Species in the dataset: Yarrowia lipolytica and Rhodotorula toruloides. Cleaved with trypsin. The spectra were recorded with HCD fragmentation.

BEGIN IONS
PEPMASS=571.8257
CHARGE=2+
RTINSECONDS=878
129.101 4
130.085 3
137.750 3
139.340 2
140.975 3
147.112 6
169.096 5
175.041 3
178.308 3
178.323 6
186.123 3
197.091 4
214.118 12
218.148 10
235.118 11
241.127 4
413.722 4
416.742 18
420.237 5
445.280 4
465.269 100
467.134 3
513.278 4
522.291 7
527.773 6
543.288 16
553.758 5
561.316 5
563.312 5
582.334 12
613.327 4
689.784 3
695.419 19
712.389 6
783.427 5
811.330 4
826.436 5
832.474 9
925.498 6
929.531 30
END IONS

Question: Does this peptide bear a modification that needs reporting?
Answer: Nope.

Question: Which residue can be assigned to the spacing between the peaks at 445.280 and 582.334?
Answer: They sit 137.054 apart, and that matches histidine (H) (residue mass 137.059).

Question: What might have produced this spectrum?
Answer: VNPHIHQVAK
Estimated confidence: confident, 99%
Alternative assignments: none

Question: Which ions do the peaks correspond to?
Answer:
129.101: y1-H2O
130.085: y1-NH3
147.112: y1
186.123: a2
197.091: b2-NH3
214.118: b2
218.148: y2
235.118: internal PH
413.722: b7++
416.742: y7++
445.280: y4
465.269: y8++
522.291: y9++
561.316: b5
563.312: precursor-NH3++
582.334: y5
695.419: y6
712.389: internal PHIHQV
826.436: b7
832.474: y7
925.498: b8
929.531: y8

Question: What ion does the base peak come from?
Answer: The ion at m/z 465.269 is y8++, corresponding to the last 8 residues (PHIHQVAK), charge 2+.

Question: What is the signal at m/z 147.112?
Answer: Ion: y1. m/z: 147.112. Corresponds to the last residue (K), charge 1+.

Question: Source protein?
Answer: Small ribosomal subunit protein uS5m (FGENESH: predicted gene_9.98, A0A0K3CNY6, Rhodotorula toruloides), residues 266 to 275; it is shared, with other genes numbering 2.